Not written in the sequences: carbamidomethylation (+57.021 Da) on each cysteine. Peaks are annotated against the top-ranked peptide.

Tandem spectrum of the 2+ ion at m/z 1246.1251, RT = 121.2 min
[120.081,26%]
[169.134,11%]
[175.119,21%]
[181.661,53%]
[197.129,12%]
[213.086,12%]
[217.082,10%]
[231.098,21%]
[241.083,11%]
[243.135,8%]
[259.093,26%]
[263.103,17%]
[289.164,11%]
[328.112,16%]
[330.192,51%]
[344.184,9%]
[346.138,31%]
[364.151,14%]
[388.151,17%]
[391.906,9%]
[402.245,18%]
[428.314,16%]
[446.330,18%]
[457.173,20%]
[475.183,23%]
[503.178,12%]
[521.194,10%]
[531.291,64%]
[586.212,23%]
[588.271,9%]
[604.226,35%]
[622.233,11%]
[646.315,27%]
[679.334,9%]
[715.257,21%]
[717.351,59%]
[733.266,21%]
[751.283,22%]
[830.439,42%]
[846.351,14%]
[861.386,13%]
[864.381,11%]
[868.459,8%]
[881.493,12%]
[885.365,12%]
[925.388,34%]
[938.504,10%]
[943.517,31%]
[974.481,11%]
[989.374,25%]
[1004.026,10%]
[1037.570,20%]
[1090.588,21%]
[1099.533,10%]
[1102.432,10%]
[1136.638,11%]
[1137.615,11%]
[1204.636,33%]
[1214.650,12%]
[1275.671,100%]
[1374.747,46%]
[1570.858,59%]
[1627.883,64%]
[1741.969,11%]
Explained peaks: immonium F 120.081; int. PV-CO 169.134; y1 175.119; int. PV 197.129; int. DT 217.082; a2 231.098; b2-H2O 241.083; int. EL 243.135; b2 259.093; int. FD 263.103; y2 289.164; int. TEL 344.184; int. FDT-H2O 346.138; int. FDT 364.151; b3-H2O 388.151; y3 402.245; b4-H2O 503.178; b4 521.194; y4 531.291; b5-H2O 604.226; b5 622.233; y5 646.315; y6 717.351; b6-H2O 733.266; b6 751.283; y7 830.439; b7-H2O 846.351; y8 943.517; y9 1090.588; y10 1204.636; y11 1275.671; y12 1374.747; y14 1570.858; y15 1627.883
Leading candidate: EEFDTELGPVVANFLLADEINR
Match confidence: very high, 99%
Bonds covered: 18 of 21 | Species: Mycobacterium tuberculosis | Observed mass: 2490.236 Da

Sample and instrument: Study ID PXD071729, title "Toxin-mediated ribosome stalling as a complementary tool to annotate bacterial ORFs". Species of origin: Mycobacterium tuberculosis H37Rv. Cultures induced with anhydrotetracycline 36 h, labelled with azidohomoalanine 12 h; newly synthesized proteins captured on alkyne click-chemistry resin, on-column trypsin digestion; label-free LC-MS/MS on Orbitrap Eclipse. For digestion, trypsin was used. The instrument was Orbitrap Eclipse.